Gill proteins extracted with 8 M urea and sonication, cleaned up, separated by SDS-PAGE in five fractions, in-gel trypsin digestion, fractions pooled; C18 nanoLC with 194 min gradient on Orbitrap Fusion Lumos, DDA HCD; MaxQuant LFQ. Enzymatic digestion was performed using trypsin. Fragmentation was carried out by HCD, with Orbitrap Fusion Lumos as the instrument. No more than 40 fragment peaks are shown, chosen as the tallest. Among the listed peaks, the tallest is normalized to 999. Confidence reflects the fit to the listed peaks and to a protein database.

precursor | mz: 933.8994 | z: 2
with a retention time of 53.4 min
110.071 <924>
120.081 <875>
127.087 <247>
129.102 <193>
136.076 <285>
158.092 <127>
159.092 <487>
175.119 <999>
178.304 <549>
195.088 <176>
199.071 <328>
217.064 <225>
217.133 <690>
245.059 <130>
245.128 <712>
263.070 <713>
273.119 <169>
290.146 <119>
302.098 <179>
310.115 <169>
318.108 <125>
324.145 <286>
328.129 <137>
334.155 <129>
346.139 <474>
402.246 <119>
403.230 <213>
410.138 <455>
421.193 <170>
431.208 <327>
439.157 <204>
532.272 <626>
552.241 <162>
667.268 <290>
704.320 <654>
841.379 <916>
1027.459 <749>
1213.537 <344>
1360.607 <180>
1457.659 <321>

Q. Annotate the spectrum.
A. y(1) +R at 175.12, y(2) +D at 290.15, y(3) +I at 403.23, y(4) +E at 532.27, y(6) +GD at 704.32, y(7) +H at 841.38, y(7)^2+ at 421.19, y(8) +W at 1027.46, y(9) +W at 1213.54, y(10) +F at 1360.61, y(11) +P at 1457.66, b(2) +M[+15.9949]D at 263.07, b(3) +F at 410.14, y(1)-NH3 at 158.09, y(2)-NH3 at 273.12, b(2)-CH4SO at 199.07, b(2)-H2O at 245.06, b(3)-CH4SO at 346.14, internal HG at 195.09, internal FP-CO at 217.13, internal FP at 245.13, internal GDE at 302.10, internal HGD at 310.12, internal WH at 324.15, internal FW at 334.16, internal PFW at 431.21, internal HGDE at 439.16, H immonium at 110.07, F immonium at 120.08, W immonium at 159.09

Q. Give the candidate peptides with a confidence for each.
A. M[+15.9949]DFPFWWHGDEIDR, 99%

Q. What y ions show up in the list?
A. y1, y2, y3, y4, y6, y7, y8, y9, y10 and y11.

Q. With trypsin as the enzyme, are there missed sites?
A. It has none.